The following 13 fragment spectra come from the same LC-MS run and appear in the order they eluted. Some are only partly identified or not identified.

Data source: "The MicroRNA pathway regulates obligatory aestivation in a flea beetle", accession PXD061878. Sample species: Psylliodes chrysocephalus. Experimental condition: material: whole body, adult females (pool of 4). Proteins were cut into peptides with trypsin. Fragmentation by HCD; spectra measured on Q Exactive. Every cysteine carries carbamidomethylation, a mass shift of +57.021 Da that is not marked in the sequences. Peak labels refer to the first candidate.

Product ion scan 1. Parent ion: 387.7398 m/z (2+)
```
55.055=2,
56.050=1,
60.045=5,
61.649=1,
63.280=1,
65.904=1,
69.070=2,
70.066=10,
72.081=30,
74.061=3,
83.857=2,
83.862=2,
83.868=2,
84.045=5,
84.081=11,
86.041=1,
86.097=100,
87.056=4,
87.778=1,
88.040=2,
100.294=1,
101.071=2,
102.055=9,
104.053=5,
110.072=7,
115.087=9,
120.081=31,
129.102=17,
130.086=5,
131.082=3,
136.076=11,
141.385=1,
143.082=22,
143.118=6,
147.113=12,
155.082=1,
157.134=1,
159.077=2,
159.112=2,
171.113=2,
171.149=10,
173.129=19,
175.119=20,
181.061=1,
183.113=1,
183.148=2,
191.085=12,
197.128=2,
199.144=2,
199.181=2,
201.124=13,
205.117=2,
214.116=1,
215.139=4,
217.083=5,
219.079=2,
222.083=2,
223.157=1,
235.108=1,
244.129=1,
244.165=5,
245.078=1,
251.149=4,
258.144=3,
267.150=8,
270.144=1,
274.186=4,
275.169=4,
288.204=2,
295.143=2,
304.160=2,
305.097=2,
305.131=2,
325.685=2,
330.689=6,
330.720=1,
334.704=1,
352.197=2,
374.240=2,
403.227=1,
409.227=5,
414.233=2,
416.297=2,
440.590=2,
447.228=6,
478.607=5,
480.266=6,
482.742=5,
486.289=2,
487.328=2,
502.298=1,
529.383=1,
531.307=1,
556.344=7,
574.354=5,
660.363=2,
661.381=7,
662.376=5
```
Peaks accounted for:
60.045  a1
84.081  imm K-NH3
86.097  imm L/I
87.056  imm N
129.102  y1-H2O
130.086  y1-NH3
147.113  y1
173.129  a2
183.113  b2-H2O
201.124  b2
244.165  y4++
270.144  b3-H2O
374.240  y3
487.328  y4
556.344  y5-H2O
574.354  y5
Likeliest peptide: SISLNLK
Assignment confidence: very weak
Close rivals: SISIVQK [very weak]

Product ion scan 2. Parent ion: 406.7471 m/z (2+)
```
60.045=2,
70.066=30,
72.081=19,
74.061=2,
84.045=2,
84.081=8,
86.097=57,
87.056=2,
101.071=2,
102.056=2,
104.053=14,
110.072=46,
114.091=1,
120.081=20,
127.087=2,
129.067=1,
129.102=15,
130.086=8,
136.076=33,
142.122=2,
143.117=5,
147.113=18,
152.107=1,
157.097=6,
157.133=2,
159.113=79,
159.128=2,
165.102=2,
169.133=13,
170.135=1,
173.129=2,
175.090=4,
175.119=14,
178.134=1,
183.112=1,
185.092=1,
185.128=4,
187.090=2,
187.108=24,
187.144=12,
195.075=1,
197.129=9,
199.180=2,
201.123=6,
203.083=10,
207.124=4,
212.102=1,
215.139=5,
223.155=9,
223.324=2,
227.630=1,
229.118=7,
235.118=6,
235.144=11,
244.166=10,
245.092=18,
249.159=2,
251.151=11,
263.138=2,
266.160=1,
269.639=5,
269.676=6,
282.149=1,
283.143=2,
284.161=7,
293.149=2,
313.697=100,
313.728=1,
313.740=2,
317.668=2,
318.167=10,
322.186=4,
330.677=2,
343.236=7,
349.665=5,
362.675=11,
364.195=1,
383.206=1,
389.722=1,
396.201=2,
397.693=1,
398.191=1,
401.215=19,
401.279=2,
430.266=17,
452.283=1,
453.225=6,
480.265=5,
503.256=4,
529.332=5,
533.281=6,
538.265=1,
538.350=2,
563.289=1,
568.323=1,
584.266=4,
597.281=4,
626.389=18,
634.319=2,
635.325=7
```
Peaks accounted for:
60.045  a1
70.066  imm P
72.081  imm V
84.081  imm K-NH3
129.102  y1-H2O
130.086  y1-NH3
147.113  y1
159.113  a2
187.108  b2
207.124  y4-NH3++
284.161  b3
313.697  y6++
343.236  y3
430.266  y4
529.332  y5
626.389  y6
Likeliest peptide: SVPVSPVK
Assignment confidence: moderate
Close rivals: none close
Further peaks fit a co-eluting peptide: HLAMMPHPER (3+, m/z 406.87): y1 175.119, b2 251.151, b3 322.186, y3 401.215, b4 453.225, b5 584.266, y5 635.325

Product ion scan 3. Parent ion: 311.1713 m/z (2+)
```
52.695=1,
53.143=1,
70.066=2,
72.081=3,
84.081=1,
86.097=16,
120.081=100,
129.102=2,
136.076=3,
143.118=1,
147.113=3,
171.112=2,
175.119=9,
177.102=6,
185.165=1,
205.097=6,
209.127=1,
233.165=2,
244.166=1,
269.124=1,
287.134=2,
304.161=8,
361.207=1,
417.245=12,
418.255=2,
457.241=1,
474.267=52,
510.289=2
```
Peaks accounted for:
72.081  imm V
84.081  imm K-NH3
120.081  imm F
129.102  y1-H2O
147.113  y1
177.102  a2
205.097  b2
209.127  y5++
417.245  y5
457.241  y6-NH3
474.267  y6
Likeliest peptide: FGGVGGK
Assignment confidence: very weak
Close rivals: none close

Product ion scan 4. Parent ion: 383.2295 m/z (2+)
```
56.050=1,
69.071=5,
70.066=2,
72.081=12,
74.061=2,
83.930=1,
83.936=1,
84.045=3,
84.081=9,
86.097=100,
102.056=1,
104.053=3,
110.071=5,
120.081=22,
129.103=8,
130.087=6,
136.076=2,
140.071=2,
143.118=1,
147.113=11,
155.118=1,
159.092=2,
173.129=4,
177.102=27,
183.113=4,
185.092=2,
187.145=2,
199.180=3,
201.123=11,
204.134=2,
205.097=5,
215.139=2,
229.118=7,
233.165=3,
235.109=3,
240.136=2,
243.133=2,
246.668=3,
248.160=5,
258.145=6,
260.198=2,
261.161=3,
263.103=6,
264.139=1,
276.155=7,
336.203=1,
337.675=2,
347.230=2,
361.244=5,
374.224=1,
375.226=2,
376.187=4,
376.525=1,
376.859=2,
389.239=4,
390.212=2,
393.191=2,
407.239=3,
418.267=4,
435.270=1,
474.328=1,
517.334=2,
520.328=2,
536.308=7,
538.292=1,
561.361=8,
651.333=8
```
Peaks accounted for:
74.061  imm T
84.081  imm K-NH3
86.097  imm L/I
120.081  imm F
129.103  y1-H2O
130.087  y1-NH3
147.113  y1
173.129  SI-CO internal
177.102  a2
183.113  SI-H2O internal
187.145  LT-CO internal
201.123  SI internal
205.097  b2
215.139  LT internal
235.109  FS internal
248.160  y2
361.244  y3
374.224  precursor-H2O++
474.328  y4
561.361  y5
Likeliest peptide: GFSILTK
Assignment confidence: moderate
Close rivals: none close
Further peaks fit a co-eluting peptide: VVHAILVASLK (3+, m/z 383.92): y2 260.198, b3 336.203, y3 347.230, b4 407.239, y4 418.267, y5 517.334

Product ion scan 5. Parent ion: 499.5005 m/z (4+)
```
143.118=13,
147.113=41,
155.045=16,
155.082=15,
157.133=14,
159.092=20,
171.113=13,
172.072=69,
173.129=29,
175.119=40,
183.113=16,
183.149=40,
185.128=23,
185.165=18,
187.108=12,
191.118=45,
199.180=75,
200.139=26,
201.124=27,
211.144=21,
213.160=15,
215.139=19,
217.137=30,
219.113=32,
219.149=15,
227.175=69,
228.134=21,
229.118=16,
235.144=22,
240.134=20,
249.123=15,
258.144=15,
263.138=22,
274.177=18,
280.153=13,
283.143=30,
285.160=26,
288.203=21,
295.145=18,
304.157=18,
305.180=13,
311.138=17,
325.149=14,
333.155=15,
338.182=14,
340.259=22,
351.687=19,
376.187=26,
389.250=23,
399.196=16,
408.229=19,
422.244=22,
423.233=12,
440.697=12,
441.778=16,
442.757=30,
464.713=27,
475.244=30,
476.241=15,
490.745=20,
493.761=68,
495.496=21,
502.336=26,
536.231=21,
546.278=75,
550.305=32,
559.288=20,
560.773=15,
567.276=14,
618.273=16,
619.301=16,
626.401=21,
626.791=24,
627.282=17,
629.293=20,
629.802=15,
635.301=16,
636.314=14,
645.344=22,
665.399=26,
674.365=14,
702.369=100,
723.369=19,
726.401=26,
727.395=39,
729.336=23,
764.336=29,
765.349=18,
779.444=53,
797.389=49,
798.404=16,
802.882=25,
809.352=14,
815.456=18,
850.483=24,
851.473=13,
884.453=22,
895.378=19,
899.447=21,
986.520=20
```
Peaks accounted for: none
Likeliest peptide: unknown
Some peaks fit a peptide that may have been co-isolated: FANYLLTR (2+, m/z 499.28): y1 175.119, b2 219.113, b3 333.155, y3 389.250, y4 502.336, y5 665.399, y6 779.444, y7 850.483

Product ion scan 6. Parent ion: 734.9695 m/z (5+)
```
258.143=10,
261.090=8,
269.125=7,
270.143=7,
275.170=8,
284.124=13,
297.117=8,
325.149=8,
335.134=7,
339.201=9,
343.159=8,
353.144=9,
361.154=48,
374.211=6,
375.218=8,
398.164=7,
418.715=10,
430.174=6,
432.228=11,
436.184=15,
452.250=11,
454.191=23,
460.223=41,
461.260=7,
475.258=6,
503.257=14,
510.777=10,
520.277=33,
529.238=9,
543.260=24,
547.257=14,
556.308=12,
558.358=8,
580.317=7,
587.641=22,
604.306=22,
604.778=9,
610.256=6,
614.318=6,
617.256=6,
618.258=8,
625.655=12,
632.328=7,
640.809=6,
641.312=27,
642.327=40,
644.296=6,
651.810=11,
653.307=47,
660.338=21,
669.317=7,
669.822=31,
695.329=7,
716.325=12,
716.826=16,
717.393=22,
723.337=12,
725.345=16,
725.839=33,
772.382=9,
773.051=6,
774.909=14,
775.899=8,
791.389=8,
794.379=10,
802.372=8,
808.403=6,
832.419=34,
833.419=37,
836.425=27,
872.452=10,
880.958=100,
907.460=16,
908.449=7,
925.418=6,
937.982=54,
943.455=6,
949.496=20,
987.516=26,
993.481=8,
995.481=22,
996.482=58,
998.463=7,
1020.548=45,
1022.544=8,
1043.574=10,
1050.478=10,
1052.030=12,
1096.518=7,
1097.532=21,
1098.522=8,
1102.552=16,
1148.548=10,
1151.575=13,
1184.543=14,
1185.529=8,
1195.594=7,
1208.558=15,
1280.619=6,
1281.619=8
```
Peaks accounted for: none
Likeliest peptide: no peptide assigned

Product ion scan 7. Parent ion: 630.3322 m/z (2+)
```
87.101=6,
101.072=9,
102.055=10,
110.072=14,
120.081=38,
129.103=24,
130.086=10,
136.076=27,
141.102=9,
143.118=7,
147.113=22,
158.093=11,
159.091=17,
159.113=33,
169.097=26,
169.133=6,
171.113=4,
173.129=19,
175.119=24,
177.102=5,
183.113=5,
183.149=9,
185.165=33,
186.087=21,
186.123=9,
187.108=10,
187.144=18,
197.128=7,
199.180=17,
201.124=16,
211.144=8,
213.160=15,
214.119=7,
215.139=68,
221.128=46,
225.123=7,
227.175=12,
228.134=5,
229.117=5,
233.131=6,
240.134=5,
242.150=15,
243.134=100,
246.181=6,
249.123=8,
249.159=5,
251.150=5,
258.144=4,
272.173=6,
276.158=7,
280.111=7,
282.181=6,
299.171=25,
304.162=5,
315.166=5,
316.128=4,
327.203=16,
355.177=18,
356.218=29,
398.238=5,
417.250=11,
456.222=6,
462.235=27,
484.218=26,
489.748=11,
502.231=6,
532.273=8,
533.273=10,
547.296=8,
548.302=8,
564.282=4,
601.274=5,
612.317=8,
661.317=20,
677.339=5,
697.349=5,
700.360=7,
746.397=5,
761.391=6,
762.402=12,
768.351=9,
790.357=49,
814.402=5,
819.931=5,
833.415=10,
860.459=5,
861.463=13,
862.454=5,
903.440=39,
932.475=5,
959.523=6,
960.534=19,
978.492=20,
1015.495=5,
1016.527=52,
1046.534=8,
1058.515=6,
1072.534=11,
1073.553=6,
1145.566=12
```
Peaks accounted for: none
Likeliest peptide: unknown

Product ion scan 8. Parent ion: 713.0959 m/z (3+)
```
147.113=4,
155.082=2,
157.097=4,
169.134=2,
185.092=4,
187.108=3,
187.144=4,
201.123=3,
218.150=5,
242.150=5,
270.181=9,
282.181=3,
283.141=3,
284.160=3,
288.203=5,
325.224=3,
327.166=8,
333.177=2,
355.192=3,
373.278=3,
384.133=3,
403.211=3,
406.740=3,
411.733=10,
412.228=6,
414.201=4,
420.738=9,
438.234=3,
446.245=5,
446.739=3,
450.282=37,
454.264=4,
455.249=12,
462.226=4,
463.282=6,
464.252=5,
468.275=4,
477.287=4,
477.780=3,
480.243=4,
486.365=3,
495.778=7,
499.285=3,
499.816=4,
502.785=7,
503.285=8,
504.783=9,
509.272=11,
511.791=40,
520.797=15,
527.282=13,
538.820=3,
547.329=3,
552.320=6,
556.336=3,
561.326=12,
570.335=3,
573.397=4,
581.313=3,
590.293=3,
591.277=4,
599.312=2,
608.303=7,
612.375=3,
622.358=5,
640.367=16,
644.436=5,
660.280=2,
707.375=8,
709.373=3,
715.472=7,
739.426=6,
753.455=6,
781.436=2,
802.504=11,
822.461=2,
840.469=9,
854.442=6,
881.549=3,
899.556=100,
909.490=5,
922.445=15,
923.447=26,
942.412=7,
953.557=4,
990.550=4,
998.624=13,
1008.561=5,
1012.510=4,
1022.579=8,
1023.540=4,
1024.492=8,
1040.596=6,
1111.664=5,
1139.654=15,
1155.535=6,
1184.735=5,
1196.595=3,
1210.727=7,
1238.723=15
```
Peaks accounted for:
147.113  y1
187.144  y3++
242.150  b2
284.160  VPS internal
327.166  PSAA internal
373.278  y3
414.201  PSAAS internal
450.282  y9++
454.264  b8-H2O++
486.365  y4
499.816  y10++
504.783  b9-H2O++
527.282  PSAASL internal
561.326  b10-H2O++
570.335  b10++
573.397  y5
644.436  y6
715.472  y7
802.504  y8
881.549  y9-H2O
899.556  y9
998.624  y10
1008.561  b9-H2O
1111.664  a10
1139.654  b10
1210.727  a11
1238.723  b11
Likeliest peptide: IQNRQATITIVPSAASLIIK
Assignment confidence: moderate
Close rivals: none close
Further peaks fit a co-eluting peptide: GPQLYHMDPSGTFVQFDAK (3+, m/z 713.34): b2 155.082, y2 218.150, b3 283.141, y3 333.177, y4 480.243, y5 608.303, y6 707.375, y7 854.442, b8 942.412, y9 1012.510, y11 1196.595

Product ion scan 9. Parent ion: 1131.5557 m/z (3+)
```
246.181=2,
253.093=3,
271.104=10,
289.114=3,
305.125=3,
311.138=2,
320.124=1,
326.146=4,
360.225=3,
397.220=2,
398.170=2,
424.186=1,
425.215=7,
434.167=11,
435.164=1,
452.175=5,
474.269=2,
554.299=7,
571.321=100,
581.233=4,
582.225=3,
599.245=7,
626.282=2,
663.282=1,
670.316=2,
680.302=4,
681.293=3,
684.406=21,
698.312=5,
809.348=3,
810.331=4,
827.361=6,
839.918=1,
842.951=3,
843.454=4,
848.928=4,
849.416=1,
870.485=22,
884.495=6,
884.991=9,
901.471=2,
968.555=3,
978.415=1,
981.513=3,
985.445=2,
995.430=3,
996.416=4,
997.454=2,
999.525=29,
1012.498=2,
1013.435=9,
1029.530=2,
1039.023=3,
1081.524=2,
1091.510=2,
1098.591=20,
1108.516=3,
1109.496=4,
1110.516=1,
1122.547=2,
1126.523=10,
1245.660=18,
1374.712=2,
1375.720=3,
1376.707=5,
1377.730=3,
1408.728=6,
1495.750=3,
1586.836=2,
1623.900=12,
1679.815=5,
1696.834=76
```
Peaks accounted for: none
Likeliest peptide: unknown

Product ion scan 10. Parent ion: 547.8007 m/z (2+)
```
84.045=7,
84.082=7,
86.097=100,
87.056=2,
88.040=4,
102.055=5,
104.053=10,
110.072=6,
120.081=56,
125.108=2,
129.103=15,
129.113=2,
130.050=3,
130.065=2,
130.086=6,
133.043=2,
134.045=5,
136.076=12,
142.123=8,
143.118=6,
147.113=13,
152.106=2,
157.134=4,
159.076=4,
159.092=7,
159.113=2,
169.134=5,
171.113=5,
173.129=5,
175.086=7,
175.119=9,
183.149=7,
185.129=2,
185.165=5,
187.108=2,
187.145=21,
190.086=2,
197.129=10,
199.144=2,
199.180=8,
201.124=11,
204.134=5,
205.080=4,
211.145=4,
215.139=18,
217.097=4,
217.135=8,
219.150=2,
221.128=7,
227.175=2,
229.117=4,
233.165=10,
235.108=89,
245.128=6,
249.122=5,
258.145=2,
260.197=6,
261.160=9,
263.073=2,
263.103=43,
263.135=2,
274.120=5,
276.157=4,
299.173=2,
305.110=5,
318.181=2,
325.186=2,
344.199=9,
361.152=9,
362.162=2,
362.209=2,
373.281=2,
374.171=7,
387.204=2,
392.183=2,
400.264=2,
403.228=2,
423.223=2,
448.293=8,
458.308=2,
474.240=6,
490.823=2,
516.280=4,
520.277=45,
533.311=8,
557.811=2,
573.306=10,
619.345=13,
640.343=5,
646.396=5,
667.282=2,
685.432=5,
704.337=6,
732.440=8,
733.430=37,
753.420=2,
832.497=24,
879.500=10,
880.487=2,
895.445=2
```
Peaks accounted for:
84.082  imm K-NH3
86.097  imm L/I
88.040  a1
120.081  imm F
129.103  y1-H2O
130.086  y1-NH3
133.043  imm C(cam)
147.113  y1
159.113  VS-CO internal
173.129  SI-CO internal
187.108  VS internal
199.180  LI-CO internal
201.124  SI internal
227.175  LI internal
235.108  a2
260.197  y2
263.103  b2
274.120  IC internal
361.152  SIC internal
373.281  y3
387.204  ICL internal
474.240  SICL internal
533.311  y4
646.396  y5
733.430  y6
832.497  y7
Likeliest peptide: DFVSICLIK
Assignment confidence: very strong
Close rivals: none close
Further peaks fit a co-eluting peptide: LTFLVPFEK (2+, m/z 547.32): b2 215.139, y2 276.157, b3 362.209, y3 423.223, y4 520.277, y5 619.345, y7 879.500

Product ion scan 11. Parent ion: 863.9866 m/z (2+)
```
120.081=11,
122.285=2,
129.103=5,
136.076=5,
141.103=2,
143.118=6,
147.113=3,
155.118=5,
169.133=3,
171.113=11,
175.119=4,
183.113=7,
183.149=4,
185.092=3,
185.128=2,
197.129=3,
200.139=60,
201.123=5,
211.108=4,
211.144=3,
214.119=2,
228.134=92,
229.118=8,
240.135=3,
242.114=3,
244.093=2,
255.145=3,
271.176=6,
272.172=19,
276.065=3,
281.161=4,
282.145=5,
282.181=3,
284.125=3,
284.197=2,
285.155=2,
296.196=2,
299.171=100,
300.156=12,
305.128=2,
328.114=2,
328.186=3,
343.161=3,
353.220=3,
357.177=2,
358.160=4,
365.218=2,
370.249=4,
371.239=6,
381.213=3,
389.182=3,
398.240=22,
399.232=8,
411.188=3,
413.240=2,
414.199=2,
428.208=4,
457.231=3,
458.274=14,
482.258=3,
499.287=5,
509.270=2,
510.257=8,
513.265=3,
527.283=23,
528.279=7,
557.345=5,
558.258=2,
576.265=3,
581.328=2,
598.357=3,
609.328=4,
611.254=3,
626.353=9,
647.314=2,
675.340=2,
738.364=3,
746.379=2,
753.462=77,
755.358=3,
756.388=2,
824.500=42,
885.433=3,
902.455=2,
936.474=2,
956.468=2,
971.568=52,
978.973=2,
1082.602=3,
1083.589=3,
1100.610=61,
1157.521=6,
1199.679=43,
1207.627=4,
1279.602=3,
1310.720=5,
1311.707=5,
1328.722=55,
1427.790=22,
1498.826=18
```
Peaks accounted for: none
Likeliest peptide: unidentified

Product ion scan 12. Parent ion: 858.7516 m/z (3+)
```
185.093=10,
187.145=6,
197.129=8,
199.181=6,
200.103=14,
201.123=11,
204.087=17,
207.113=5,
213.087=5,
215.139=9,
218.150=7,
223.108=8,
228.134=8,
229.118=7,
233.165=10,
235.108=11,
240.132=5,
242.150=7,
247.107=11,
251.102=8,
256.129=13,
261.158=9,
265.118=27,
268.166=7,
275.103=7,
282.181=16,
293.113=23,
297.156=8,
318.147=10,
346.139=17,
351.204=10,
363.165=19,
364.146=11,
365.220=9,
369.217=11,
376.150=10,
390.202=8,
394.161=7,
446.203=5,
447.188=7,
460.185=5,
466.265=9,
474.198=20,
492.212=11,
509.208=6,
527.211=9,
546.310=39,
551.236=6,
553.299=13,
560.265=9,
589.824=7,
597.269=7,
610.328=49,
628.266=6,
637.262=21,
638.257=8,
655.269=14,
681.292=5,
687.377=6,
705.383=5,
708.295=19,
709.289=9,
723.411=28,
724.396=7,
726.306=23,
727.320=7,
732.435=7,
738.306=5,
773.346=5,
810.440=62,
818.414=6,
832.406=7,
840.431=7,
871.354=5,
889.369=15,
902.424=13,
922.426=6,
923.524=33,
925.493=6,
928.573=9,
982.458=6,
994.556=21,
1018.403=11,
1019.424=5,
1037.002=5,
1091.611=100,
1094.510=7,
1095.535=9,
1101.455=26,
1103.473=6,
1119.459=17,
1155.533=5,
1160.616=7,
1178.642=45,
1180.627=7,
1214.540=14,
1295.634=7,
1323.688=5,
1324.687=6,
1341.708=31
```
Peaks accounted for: none
Likeliest peptide: no reliable match

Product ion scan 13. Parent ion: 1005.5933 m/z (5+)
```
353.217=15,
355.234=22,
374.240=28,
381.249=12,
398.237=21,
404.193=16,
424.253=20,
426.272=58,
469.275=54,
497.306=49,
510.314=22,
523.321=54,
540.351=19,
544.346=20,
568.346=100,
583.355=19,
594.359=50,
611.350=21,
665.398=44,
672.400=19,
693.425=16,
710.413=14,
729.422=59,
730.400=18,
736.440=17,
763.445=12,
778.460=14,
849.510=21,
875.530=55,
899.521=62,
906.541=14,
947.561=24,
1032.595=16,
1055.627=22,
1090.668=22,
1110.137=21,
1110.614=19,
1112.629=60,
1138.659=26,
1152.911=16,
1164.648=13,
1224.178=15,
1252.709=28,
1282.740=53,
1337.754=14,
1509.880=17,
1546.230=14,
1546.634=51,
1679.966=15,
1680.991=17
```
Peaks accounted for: none
Likeliest peptide: not identified